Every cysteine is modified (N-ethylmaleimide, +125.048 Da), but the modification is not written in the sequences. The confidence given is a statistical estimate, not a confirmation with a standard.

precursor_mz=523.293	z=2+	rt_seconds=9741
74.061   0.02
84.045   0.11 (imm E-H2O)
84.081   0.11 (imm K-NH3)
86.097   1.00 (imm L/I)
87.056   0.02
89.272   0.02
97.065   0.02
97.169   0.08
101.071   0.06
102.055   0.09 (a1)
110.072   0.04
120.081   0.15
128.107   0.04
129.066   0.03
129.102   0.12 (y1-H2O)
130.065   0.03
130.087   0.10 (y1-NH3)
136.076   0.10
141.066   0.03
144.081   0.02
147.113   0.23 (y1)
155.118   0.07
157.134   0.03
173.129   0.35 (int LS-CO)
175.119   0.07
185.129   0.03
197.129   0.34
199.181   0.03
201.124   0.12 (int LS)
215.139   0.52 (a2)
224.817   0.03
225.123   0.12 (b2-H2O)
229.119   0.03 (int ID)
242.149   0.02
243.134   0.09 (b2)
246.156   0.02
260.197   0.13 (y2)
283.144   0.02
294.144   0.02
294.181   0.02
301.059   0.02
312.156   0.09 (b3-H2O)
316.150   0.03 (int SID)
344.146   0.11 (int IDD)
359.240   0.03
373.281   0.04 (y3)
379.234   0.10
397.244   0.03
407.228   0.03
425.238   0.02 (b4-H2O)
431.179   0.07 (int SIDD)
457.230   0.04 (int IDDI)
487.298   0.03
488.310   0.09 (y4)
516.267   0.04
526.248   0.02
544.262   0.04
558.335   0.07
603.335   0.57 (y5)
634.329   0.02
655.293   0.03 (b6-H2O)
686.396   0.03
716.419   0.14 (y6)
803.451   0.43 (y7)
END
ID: ELSIDDIIK
P(correct): 0.99
Other possibilities: none in contention
Calculated mass: 1044.5703 Da
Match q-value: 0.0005
Taxon: Drosophila melanogaster
Precursor neutral mass: 1044.571 Da
Order not fixed by the main ion series: E1-L2

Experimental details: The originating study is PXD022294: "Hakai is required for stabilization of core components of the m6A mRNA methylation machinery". Species: Drosophila melanogaster. Sample details: strain: S2R+; material: cells; genotype: control knockdown (lacZ dsRNA). Proteolytic enzyme: trypsin. Recorded with HCD fragmentation (instrument: Q Exactive Plus).